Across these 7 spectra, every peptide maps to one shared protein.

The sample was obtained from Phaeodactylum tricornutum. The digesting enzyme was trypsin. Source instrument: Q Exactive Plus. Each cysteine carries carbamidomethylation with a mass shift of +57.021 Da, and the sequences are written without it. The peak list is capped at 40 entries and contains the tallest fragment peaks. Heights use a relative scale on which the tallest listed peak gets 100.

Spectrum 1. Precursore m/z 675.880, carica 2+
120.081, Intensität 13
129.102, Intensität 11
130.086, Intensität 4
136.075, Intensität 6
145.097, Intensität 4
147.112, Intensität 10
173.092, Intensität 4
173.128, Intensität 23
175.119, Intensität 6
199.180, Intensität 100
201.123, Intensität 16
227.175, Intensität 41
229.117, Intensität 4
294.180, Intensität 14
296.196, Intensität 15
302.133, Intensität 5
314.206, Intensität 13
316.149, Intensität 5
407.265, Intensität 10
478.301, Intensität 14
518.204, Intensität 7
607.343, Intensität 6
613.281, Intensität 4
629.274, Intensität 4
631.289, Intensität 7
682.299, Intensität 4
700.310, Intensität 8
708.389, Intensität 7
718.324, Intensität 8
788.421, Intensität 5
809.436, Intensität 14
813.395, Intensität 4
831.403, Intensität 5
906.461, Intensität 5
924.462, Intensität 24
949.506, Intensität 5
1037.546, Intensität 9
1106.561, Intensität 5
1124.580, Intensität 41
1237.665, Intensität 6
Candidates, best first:
1. ILSLDTTEALFK, high
Interpreted peaks: {"120.08": "F immonium", "129.10": "y1-H2O", "130.09": "y1-NH3", "147.11": "y1", "173.13": "internal-LS-CO", "199.18": "a2", "201.12": "internal-LS", "227.18": "b2", "229.12": "internal-LD", "294.18": "y2", "296.20": "b3-H2O", "302.13": "internal-TEA", "314.21": "b3", "316.15": "internal-SLD", "407.27": "y3", "478.30": "y4", "607.34": "y5", "708.39": "y6", "809.44": "y7", "906.46": "y8-H2O", "924.46": "y8", "1037.55": "y9", "1106.56": "y10-H2O", "1124.58": "y10", "1237.67": "y11"}

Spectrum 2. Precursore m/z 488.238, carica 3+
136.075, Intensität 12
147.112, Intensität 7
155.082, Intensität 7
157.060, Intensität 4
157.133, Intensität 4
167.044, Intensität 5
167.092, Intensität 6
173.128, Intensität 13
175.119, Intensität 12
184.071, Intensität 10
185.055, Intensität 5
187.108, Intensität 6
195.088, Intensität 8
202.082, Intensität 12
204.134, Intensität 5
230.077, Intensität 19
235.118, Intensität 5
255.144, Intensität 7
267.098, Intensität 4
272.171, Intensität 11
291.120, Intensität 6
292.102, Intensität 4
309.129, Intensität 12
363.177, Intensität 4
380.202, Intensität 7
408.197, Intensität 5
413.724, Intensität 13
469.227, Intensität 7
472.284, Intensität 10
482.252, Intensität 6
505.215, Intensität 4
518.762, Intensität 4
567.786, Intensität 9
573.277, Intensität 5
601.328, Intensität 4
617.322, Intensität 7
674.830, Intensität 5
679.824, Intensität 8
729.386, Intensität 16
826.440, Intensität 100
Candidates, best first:
1. NDVNGHPGAESLPR, high
Interpreted peaks: {"155.08": "internal-PG", "167.09": "internal-GH-CO", "175.12": "y1", "195.09": "internal-GH", "202.08": "a2", "230.08": "b2", "235.12": "internal-HP", "255.14": "y2-NH3", "272.17": "y2", "309.13": "internal-NGH", "363.18": "internal-HPGA", "408.20": "internal-VNGH", "413.72": "y8 2+", "472.28": "y4", "482.25": "y9 2+", "567.79": "y11 2+", "601.33": "y5", "617.32": "y12 2+", "674.83": "y13 2+", "729.39": "y7", "826.44": "y8"}

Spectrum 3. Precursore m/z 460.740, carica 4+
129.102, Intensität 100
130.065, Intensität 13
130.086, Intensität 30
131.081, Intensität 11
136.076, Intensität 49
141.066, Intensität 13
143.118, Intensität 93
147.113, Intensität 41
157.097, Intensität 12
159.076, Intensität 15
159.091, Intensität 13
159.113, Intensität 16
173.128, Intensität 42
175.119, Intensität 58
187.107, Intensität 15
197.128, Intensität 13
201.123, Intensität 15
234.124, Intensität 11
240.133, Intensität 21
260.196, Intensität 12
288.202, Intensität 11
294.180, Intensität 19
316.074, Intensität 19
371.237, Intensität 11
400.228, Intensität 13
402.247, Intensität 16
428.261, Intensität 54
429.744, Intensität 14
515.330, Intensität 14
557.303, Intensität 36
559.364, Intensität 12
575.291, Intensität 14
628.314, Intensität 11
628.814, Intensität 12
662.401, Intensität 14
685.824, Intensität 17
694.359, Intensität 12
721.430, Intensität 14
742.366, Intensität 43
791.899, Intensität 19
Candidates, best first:
1. VGTVIDRFEEHEGPVR, high
Interpreted peaks: {"129.10": "a2", "131.08": "internal-GT-CO", "141.07": "internal-GT-H2O", "157.10": "b2", "159.08": "internal-GT", "173.13": "internal-TV-CO", "175.12": "y1", "197.13": "internal-PV", "201.12": "internal-TV", "240.13": "b3-H2O", "371.24": "y3", "428.26": "y4", "557.30": "y5", "628.31": "y10 2+", "628.81": "y10 2+ isotope", "685.82": "y11 2+", "694.36": "y6", "742.37": "y12 2+", "791.90": "y13 2+"}

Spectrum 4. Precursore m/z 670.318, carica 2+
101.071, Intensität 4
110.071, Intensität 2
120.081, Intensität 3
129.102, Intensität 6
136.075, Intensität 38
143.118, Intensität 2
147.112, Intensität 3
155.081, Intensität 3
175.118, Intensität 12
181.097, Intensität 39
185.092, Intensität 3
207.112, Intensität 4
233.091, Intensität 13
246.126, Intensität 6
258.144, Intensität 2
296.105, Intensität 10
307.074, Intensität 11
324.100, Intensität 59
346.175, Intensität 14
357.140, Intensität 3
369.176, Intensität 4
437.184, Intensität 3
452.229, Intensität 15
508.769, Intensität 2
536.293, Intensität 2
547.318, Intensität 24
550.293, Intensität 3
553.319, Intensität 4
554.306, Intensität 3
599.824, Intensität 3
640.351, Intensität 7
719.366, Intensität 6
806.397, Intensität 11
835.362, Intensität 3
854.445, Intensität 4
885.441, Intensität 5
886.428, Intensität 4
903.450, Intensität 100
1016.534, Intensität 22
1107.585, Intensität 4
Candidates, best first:
1. YCLPSGDTGTIR, high
Interpreted peaks: {"136.08": "Y immonium", "175.12": "y1", "185.09": "internal-PS", "296.11": "a2", "324.10": "b2", "357.14": "internal-PSGD", "437.18": "b3", "452.23": "y9 2+", "508.77": "y10 2+", "547.32": "y5", "719.37": "y7", "806.40": "y8", "885.44": "y9-H2O", "886.43": "y9-NH3", "903.45": "y9", "1016.53": "y10"}

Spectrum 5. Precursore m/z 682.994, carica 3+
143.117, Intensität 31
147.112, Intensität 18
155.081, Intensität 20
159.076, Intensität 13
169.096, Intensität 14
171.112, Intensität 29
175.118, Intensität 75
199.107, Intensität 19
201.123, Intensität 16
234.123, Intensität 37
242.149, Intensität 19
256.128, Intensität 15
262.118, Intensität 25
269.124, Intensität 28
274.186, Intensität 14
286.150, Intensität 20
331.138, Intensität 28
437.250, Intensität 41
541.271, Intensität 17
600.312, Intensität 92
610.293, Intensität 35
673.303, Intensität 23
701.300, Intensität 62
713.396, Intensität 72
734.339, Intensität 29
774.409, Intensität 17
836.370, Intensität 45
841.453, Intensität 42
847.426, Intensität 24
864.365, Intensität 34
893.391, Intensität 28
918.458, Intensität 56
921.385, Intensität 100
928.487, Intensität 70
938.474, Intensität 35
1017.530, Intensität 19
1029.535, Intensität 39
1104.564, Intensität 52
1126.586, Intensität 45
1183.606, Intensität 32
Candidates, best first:
1. ERPASCYGPTSQLYYVR, high
Interpreted peaks: {"155.08": "internal-GP", "159.08": "internal-AS", "169.10": "internal-PA", "171.11": "internal-PT-CO", "175.12": "y1", "199.11": "internal-PT", "242.15": "internal-QL", "256.13": "internal-PAS", "269.12": "b2-NH3", "274.19": "y2", "286.15": "b2", "437.25": "y3", "541.27": "b5", "600.31": "y4", "673.30": "a6", "701.30": "b6", "713.40": "y5", "836.37": "a7", "841.45": "y6", "864.37": "b7", "893.39": "a8", "921.39": "b8", "928.49": "y7", "1029.54": "y8", "1126.59": "y9", "1183.61": "y10"}

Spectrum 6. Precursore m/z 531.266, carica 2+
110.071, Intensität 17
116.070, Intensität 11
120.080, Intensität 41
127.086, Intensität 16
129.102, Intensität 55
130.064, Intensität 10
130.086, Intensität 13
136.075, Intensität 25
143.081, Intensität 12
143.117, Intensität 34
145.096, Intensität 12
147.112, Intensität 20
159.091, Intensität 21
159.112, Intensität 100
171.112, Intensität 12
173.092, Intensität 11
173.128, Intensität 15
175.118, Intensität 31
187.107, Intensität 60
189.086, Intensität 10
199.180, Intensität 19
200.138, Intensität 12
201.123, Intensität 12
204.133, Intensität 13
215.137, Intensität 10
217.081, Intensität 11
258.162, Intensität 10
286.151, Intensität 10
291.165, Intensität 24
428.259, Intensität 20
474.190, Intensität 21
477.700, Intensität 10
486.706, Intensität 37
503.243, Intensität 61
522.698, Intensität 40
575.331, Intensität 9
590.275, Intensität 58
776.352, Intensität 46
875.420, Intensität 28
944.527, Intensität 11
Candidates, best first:
1. SVVWSPDGSK, high
Interpreted peaks: {"129.10": "y1-H2O", "130.09": "y1-NH3", "147.11": "y1", "159.09": "W immonium", "159.11": "a2", "187.11": "b2", "291.17": "y3", "503.24": "y5", "590.28": "y6", "776.35": "y7", "875.42": "y8"}

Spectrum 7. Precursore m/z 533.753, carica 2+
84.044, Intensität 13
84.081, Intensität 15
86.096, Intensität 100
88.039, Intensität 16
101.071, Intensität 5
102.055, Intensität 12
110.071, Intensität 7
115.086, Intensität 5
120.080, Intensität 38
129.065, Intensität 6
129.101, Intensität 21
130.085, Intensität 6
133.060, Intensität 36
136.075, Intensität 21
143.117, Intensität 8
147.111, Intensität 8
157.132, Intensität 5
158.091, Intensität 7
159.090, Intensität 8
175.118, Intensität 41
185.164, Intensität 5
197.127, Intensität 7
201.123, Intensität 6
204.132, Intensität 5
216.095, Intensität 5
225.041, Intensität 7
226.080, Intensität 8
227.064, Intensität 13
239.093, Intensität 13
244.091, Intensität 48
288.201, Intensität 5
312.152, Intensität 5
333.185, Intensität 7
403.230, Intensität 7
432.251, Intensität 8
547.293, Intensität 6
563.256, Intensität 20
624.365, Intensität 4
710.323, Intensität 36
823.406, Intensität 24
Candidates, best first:
1. DQLFCLDR, high
Interpreted peaks: {"84.04": "Q-NH3 immonium", "86.10": "L/I immonium", "88.04": "a1", "101.07": "Q immonium", "120.08": "F immonium", "158.09": "y1-NH3", "175.12": "y1", "216.10": "a2", "226.08": "b2-H2O", "227.06": "b2-NH3", "244.09": "b2", "403.23": "y3", "563.26": "y4", "710.32": "y5", "823.41": "y6"}

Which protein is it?
Coatomer subunit alpha (PHATRDRAFT_21929, B7G4Z7).

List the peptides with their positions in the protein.
VGTVIDRFEEHEGPVR (40-55), ERPASCYGPTSQLYYVR (331-347), SVVWSPDGSK (516-525), YCLPSGDTGTIR (581-592), DQLFCLDR (606-613), ILSLDTTEALFK (619-630), NDVNGHPGAESLPR (1034-1047).

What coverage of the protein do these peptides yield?
The coverage comes to 89 of 1270 residues, or 7%.